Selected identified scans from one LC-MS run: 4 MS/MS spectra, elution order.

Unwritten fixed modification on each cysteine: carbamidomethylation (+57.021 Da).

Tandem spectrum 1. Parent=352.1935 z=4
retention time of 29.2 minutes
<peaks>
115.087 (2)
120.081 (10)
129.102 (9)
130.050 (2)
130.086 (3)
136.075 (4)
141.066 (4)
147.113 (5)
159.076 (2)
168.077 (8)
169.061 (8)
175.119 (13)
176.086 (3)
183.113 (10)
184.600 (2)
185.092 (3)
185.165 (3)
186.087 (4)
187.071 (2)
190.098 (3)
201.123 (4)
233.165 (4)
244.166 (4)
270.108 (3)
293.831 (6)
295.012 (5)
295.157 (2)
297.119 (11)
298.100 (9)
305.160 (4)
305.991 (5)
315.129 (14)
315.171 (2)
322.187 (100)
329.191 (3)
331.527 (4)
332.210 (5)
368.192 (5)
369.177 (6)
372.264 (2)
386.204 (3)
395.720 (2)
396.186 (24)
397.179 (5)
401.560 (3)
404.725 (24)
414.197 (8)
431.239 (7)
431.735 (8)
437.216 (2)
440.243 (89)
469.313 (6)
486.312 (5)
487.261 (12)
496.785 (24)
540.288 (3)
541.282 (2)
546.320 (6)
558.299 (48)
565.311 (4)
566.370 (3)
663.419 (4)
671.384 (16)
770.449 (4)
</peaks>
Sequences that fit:
- QGEVLASRKDFR: 99%
Precursor error: -1.8 ppm | Bonds covered: 9 of 11 | Taxon: Homo sapiens
Interpreted peaks: 322.187 is y2, 440.243 is y7^2+, 396.186 is b4-18, 404.725 is y6^2+, 496.785 is y8^2+, 315.129 is b3, 175.119 is y1, 487.261 is int. SRKD, 297.119 is b3-18, 120.081 is imm(F), 298.100 is b3-17, 414.197 is b4, 169.061 is b2-17, 168.077 is b2-18, 431.239 is y7-18^2+, 546.320 is y9^2+, 293.831 is y7^3+, 331.527 is y8^3+, 141.066 is int. AS-18, 305.160 is y2-17, 186.087 is b2, 565.311 is y4, 386.204 is a4, 187.071 is int. GE, 395.720 is y6-18^2+, 437.216 is y3, 159.076 is int. AS

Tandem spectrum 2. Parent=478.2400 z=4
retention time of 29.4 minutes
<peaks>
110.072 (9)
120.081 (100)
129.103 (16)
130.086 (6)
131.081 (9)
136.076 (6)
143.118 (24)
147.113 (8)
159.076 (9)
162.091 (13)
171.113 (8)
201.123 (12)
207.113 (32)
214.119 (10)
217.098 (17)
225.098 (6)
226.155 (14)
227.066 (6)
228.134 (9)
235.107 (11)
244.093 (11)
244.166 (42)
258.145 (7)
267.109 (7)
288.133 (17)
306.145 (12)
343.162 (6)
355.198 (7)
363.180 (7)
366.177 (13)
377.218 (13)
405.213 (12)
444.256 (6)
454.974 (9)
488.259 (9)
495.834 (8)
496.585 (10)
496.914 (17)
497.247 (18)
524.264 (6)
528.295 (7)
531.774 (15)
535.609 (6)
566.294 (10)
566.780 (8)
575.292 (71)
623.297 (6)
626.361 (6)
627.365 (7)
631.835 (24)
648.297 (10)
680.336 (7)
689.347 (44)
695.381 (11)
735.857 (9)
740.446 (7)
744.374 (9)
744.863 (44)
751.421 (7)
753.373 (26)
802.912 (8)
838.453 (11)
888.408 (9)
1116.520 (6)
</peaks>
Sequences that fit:
- FSAVQDISSHSHNKQPK: 90%
Precursor error: -7.0 ppm | Bonds covered: 12 of 16 | Taxon: Homo sapiens
Interpreted peaks: 120.081 is imm(F), 575.292 is y10^2+, 744.863 is y13-17^2+, 689.347 is y12^2+, 244.166 is y2, 207.113 is a2, 753.373 is y13^2+, 143.118 is int. AV-28, 631.835 is y11^2+, 217.098 is b2-18, 288.133 is b3-18, 129.103 is y1-18, 531.774 is y9^2+, 226.155 is y2-18, 377.218 is a4, 405.213 is b4, 306.145 is b3, 201.123 is int. IS, 244.093 is int. QD, 838.453 is y7, 235.107 is b2, 648.297 is b6, 110.072 is imm(H), 488.259 is y8^2+, 131.081 is int. SA-28, 159.076 is int. SA, 744.374 is y13-18^2+, 228.134 is int. VQ, 566.780 is y10-17^2+, 147.113 is y1, 802.912 is y14^2+, 171.113 is int. AV, 355.198 is y3-17, 680.336 is y12-18^2+, 751.421 is y6, 258.145 is int. SAV, 343.162 is int. VQD, 535.609 is y14^3+, 130.086 is y1-17, 225.098 is int. SH

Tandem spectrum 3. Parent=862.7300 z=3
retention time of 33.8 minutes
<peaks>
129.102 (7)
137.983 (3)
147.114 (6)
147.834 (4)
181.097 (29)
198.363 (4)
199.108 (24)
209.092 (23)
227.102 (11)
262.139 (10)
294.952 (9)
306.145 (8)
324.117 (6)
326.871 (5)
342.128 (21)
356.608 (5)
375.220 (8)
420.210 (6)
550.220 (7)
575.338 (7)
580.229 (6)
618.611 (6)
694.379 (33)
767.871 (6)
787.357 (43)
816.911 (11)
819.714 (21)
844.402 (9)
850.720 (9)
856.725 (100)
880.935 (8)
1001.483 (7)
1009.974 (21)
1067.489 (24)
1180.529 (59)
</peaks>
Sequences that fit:
- EPPEDEEEEDGREKENVTVLDK: 90%
Precursor error: +2.5 ppm | Bonds covered: 10 of 21 | Taxon: Homo sapiens
Interpreted peaks: 856.725 is precursor-18^3+, 1180.529 is y20^2+, 787.357 is y20^3+, 694.379 is y12^2+, 1067.489 is y18^2+, 199.108 is a2, 209.092 is b2-18, 1009.974 is y17^2+, 342.128 is int. PED, 819.714 is y21^3+, 227.102 is b2, 262.139 is y2, 306.145 is b3-18, 375.220 is y3, 880.935 is y15^2+, 575.338 is y5, 129.102 is y1-18, 550.220 is b5-18, 324.117 is int. PED-18, 147.114 is y1

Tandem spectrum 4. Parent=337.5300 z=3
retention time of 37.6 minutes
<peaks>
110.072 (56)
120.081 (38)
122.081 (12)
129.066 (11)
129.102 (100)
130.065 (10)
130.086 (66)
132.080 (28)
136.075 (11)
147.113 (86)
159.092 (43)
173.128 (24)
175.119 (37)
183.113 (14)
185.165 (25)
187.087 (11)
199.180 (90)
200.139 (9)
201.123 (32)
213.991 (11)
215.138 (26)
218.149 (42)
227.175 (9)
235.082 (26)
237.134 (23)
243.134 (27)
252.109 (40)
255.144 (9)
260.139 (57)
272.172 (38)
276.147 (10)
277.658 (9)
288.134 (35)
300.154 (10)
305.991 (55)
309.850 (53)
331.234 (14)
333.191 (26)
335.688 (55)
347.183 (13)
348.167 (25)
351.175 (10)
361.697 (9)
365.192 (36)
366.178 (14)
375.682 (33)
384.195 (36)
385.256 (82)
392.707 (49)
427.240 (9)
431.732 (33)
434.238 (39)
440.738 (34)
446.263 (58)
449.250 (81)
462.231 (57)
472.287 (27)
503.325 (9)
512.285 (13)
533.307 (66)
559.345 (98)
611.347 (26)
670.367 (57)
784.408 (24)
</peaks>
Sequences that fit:
- ILNHVTWK: 99%
Precursor error: -2.7 ppm | Bonds covered: 7 of 7 | Taxon: Homo sapiens
Interpreted peaks: 129.102 is y1-18, 199.180 is a2, 147.113 is y1, 449.250 is y7^2+, 533.307 is y4, 130.086 is y1-17, 260.139 is int. TW-28, 670.367 is y5, 110.072 is imm(H), 335.688 is y5^2+, 392.707 is y6^2+, 159.092 is imm(W), 252.109 is int. NH, 434.238 is y3, 384.195 is y6-17^2+, 365.192 is int. LNH, 288.134 is int. TW, 440.738 is y7-17^2+, 201.123 is int. VT, 333.191 is y2, 173.128 is int. VT-28, 784.408 is y6, 237.134 is int. HV, 183.113 is int. VT-18, 351.175 is int. NHV, 227.175 is b2

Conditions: The sample material stems from Homo sapiens. Digest: trypsin. Fragmentation: HCD.